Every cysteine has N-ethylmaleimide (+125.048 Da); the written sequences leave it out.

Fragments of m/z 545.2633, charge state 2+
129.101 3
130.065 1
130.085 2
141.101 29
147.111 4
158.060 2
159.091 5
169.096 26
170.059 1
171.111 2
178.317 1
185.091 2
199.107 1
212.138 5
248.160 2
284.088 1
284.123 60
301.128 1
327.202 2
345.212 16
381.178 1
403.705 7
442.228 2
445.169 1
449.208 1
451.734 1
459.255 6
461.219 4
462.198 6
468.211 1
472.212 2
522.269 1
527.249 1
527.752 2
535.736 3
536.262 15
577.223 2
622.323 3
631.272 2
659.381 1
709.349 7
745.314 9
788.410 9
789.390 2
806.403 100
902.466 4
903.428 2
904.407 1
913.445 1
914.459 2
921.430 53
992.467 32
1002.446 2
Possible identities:
#1 PADPSYNPTK, probability 99%
Modifications: none | Formula: C48H72N12O17 | Bonds covered: 9 of 9 | Precursor neutral mass: 1088.512 Da
Fragment annotation: 147.111 y1 | 248.160 y2 | 345.212 y3 | 459.255 y4 | 622.323 y5 | 709.349 y6 | 806.403 y7 | 403.705 y7++ | 921.430 y8 | 461.219 y8++ | 992.467 y9 | 169.096 b2 | 284.123 b3 | 381.178 b4 | 468.211 b5 | 631.272 b6 | 745.314 b7 | 129.101 y1-H2O | 130.085 y1-NH3 | 327.202 y3-H2O | 442.228 y4-NH3 | 903.428 y8-H2O | 904.407 y8-NH3 | 141.101 a2 | 536.262 prec-H2O++ | 171.111 int PT-CO | 185.091 int PS | 199.107 int PT | 462.198 int PSYN

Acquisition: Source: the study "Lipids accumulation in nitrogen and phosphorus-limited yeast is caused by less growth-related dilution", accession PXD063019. The study's record names Yarrowia lipolytica and Rhodotorula toruloides. Cryomilled cells lysed in SDS, reduced, NEM-alkylated, methanol-chloroform precipitated, UPS2 spiked, LysC/trypsin digested, medium-pH reverse-phase fractionated into 24 fractions; label-free DDA on nLC-1200 with Orbitrap Fusion Lumos, 90-min gradient. Experimental condition: strain: IFO0880; material: cells; method: label-free data-dependent acquisition, Orbitrap Fusion Lumos. The peptides come from proteins digested with trypsin. Frag. method: HCD.